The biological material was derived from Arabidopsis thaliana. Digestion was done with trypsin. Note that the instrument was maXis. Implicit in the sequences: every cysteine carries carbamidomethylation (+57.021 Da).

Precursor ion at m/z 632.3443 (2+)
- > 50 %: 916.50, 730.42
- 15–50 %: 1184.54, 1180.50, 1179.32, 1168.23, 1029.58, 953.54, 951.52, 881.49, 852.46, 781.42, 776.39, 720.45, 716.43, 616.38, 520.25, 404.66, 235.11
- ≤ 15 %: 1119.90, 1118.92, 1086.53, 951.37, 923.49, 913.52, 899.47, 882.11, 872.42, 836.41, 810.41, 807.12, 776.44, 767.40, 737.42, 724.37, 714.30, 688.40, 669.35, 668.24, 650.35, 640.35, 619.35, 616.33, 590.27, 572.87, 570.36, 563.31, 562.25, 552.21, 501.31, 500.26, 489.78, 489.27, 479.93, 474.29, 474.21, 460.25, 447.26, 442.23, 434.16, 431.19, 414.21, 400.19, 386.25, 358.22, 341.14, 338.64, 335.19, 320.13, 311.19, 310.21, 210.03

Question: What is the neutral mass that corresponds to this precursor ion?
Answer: Taking the proton mass 1.00728 off the m/z and then multiplying by 2 gives 1262.674 Da.

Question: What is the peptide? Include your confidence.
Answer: SFIWNQLLSR (confidence 99%)

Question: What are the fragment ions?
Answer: 730.42 y6, 916.50 y7, 616.38 y5, 235.11 b2, 1029.58 y8, 776.39 b6, 899.47 y7-NH3, 872.42 b7-NH3

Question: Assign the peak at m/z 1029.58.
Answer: Assignment for m/z 1029.58: y8, i.e. the last 8 residues (IWNQLLSR), charge 1+.

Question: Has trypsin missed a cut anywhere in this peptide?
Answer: Zero.